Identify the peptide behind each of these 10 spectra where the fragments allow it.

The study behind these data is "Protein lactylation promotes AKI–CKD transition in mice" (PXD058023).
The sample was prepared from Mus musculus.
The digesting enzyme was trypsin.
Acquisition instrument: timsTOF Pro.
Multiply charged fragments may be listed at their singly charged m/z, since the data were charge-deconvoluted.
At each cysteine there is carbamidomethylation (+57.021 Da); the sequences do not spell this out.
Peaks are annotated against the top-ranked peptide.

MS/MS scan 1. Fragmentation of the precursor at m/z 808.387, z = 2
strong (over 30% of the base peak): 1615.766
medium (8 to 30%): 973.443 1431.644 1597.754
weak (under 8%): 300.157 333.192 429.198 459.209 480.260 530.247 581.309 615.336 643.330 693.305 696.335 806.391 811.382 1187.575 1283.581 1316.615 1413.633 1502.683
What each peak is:
y2	333.19
y3	480.26
y4	581.31
y5	696.34
y7	973.44
y8	1187.58
y9	1316.62
y10	1431.64
y11	1502.68
b3	300.16
b4	429.20
b5	643.33
b6	806.39
b10	1283.58
y10-H2O	1413.63
a5	615.34
p	1615.77
internal-DEK[hydroxyisobutyryl]	459.21
internal-ADEK[hydroxyisobutyryl]	530.25
Sequence: IADEK[hydroxyisobutyryl]YNDTFWK
Certainty: 90%
Bonds covered: 10 of 11

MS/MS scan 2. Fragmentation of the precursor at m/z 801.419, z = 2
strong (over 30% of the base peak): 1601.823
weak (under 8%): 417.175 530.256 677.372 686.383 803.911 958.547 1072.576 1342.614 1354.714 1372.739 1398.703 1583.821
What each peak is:
y9	1072.58
y11(2+)	686.38
b3	417.18
b4	530.26
b11	1398.70
y11-NH3	1354.71
y11-H2O(2+)	677.37
p	1601.82
Sequence: TEWLDGK[hydroxyisobutyryl]HVVFGK
Certainty: 35%

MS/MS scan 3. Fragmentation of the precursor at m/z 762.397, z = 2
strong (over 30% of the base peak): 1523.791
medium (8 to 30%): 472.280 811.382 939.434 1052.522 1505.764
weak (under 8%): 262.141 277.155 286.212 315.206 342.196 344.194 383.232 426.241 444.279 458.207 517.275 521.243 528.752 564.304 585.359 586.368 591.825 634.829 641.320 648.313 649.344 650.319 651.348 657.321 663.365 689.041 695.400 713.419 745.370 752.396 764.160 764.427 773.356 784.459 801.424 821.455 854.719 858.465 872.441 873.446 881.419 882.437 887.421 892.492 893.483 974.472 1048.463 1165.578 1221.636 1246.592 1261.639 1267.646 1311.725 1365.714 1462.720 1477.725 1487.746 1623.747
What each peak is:
y4	517.28
y5	648.31
y6	811.38
y7	939.43
y8	1052.52
y10	1365.71
b4	472.28
b5	585.36
b6	713.42
b6-H2O	695.40
b7-H2O	858.47
a4	444.28
p	1523.79
Sequence: ASVK[hydroxyisobutyryl]LQYMDNIR
Certainty: 90%
Bonds covered: 6 of 11

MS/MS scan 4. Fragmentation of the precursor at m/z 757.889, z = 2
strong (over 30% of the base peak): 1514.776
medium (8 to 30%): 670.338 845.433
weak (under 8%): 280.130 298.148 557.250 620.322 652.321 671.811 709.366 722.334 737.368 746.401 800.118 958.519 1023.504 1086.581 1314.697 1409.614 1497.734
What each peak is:
y7	845.43
y8	958.52
y9	1086.58
b5	557.25
b6	670.34
b6-H2O	652.32
Sequence: DLEAQIEAANK[hydroxyisobutyryl]AR
Certainty: 40%

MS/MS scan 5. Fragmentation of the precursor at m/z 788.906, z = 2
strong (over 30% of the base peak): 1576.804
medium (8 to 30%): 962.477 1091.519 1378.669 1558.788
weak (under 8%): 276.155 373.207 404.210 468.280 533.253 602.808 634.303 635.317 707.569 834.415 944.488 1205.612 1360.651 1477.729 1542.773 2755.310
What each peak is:
y2	276.16
y4	404.21
y5	533.25
y6	634.30
y7	834.42
y8	962.48
y9	1091.52
y10(2+)	602.81
y12	1378.67
y13	1477.73
b4	373.21
y12-H2O	1360.65
b5-H2O	468.28
p	1576.80
Sequence: VVSSIEQK[Lactyl]TEGAEK
Certainty: 75%

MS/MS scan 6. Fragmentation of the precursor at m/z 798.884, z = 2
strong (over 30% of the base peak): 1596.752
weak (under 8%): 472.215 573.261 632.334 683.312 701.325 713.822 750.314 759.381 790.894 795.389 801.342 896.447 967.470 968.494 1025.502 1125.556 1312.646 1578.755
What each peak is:
y4	632.33
y5	795.39
y6	896.45
y7	967.47
y9	1125.56
y11(2+)	713.82
b4	472.22
b5	573.26
b7	701.33
b7-H2O	683.31
p	1596.75
Sequence: VADWTGATYQDK[hydroxyisobutyryl]R
Certainty: 85%
Bonds covered: 7 of 12

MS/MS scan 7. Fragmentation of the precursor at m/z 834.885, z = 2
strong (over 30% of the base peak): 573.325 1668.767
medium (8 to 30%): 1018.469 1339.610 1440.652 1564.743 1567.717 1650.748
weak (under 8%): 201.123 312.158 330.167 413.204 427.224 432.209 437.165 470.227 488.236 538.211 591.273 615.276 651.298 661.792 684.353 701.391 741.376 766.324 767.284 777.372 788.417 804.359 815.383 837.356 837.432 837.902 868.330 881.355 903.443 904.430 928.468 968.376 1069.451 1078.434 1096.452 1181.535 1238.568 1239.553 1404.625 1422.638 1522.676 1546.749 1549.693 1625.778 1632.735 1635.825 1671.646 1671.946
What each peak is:
y4	573.33
y5	701.39
y6	788.42
y7	903.44
y8	1018.47
y9	1181.54
y9(2+)	591.27
y10	1238.57
y11	1339.61
y12	1440.65
y13(2+)	777.37
b3	330.17
b5	488.24
b6	651.30
b7	766.32
b8	881.36
b9	968.38
b10	1096.45
b13	1522.68
y5-NH3	684.35
y11-NH3(2+)	661.79
y12-H2O	1422.64
b3-H2O	312.16
b4-H2O	413.20
b5-H2O	470.23
b10-H2O	1078.43
a2	201.12
p	1668.77
internal-TGYD	437.17
Sequence: DLTTGYDDSQPDK[hydroxyisobutyryl]K
Certainty: 90%
Bonds covered: 11 of 13

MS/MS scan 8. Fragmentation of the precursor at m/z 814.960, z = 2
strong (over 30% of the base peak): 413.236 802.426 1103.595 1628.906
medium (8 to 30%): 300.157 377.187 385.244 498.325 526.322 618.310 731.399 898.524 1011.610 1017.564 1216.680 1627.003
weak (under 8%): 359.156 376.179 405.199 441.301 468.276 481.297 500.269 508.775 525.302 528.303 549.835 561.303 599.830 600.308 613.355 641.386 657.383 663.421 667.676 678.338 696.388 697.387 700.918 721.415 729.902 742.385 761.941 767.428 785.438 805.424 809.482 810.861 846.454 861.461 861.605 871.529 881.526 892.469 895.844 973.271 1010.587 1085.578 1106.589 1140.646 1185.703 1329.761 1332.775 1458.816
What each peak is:
y3	376.18
y5	618.31
y6	731.40
y7	802.43
y8(2+)	508.78
y9	1103.60
y10	1216.68
y11	1329.76
y12	1458.82
y12(2+)	729.90
b3	300.16
b4	413.24
b5	526.32
b6	613.36
b8	898.52
b9	1011.61
b10	1140.65
y3-NH3	359.16
y5-H2O	600.31
y8-NH3(2+)	500.27
y9-H2O	1085.58
y10-H2O(2+)	599.83
b7-H2O	809.48
a4	385.24
a5	498.33
p	1628.91
internal-K[hydroxyisobutyryl]AIE	528.30
Sequence: GLELISK[hydroxyisobutyryl]AIEIDNK
Certainty: 90%
Bonds covered: 10 of 13

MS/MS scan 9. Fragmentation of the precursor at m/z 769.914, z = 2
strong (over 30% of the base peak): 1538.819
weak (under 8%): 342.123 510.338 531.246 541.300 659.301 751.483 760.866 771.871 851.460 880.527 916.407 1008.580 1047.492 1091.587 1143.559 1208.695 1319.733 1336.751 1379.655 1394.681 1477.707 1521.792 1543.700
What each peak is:
y4	510.34
y6	751.48
y7	880.53
y8	1008.58
y9	1208.70
y10	1336.75
b4	531.25
b5	659.30
b7	916.41
y10-NH3	1319.73
p	1538.82
Sequence: SDQK[Lactyl]QEQLLLHK
Certainty: 40%

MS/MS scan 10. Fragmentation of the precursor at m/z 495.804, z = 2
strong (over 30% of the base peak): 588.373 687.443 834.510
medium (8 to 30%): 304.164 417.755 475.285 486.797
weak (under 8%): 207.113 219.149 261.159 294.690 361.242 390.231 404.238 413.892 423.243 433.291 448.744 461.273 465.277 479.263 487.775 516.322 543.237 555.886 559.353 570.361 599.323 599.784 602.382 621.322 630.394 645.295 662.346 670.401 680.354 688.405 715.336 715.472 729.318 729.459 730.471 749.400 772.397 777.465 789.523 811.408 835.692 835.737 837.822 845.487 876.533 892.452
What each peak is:
y2	361.24
y3	475.29
y4	588.37
y4(2+)	294.69
y5	687.44
y6	834.51
y6(2+)	417.76
b3	304.16
b5	516.32
y4-H2O	570.36
y5-NH3	670.40
p-H2O(2+)	486.80
Sequence: GVFVLNK[hydroxyisobutyryl]K
Certainty: 50%
Other contenders: GVFVLNKK[hydroxyisobutyryl], 40%